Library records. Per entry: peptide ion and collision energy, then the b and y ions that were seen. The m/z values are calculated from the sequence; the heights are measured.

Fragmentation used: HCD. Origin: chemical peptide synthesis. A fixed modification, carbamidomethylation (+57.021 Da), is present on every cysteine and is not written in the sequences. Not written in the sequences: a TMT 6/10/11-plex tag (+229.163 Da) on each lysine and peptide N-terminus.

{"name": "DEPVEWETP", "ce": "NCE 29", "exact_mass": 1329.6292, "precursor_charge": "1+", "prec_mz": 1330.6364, "m_z": [217.118, 345.197, 474.240, 571.292, 670.361, 799.404, 857.404, 985.483, 986.447, 1114.525, 1215.573], "abundance": [1, 16, 50, 10, 39, 90, 6, 45, 3, 100, 96], "ion": ["y2", "b1", "b2", "b3", "b4", "b5", "y7", "b6", "y8", "b7", "b8"]}

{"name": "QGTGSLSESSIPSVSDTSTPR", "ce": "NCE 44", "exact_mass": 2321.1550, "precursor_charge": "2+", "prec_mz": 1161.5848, "m_z": [175.119, 272.172, 358.229, 373.219, 415.250, 460.251, 516.298, 561.299, 573.319, 660.351, 676.326, 763.358, 773.435, 860.468, 862.427, 989.510, 1046.511, 1076.542, 1159.595, 1163.574, 1246.627, 1276.658, 1333.659], "abundance": [43, 60, 72, 9, 36, 14, 28, 100, 32, 63, 6, 7, 38, 26, 5, 29, 27, 23, 5, 24, 3, 3, 7], "ion": ["y1", "y2", "b1", "y3", "b2", "y4", "b3", "y5", "b4", "b5", "y6", "y7", "b6", "b7", "y8", "b8", "y10", "b9", "y11", "b10", "y12", "b11", "y13"]}

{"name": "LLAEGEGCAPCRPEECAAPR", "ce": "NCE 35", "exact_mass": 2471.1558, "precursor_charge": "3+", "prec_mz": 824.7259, "m_z": [175.119, 272.172, 343.209, 343.254, 414.246, 456.338, 465.211, 527.375, 543.261, 574.277, 656.418, 671.803, 703.319, 707.322, 713.440, 772.382, 815.848, 832.362, 842.482, 885.429, 899.504, 908.880, 929.415, 949.951, 973.401, 1008.920, 1029.966, 1059.534, 1065.462, 1101.003, 1130.571, 1149.529], "abundance": [57, 49, 14, 100, 16, 70, 8, 54, 5, 41, 51, 14, 38, 14, 43, 14, 35, 8, 43, 5, 38, 43, 97, 14, 22, 38, 22, 35, 65, 16, 30, 14], "ion": ["y1", "y2", "y3", "b1", "y4", "b2", "y8++", "b3", "y9++", "y5", "b4", "y11++", "y6", "y12++", "b5", "b12++", "y14++", "y7", "b6", "b14++", "b7", "y16++", "y8", "b15++", "y17++", "y18++", "b16++", "b8", "y19++", "b18++", "b9", "b19++"]}

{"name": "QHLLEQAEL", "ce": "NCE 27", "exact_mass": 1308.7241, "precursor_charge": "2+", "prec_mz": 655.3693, "m_z": [132.102, 261.145, 332.182, 358.229, 361.232, 425.753, 460.240, 489.782, 495.288, 525.301, 589.283, 589.822, 608.372, 702.367, 721.456, 850.498, 978.557, 1049.594], "abundance": [1, 3, 3, 2, 7, 15, 5, 78, 9, 83, 3, 100, 13, 1, 18, 16, 6, 6], "ion": ["y1", "y2", "y3", "b1", "b4++", "b5++", "y4", "b6++", "b2", "b7++", "y5", "b8++", "b3", "y6", "b4", "b5", "b6", "b7"]}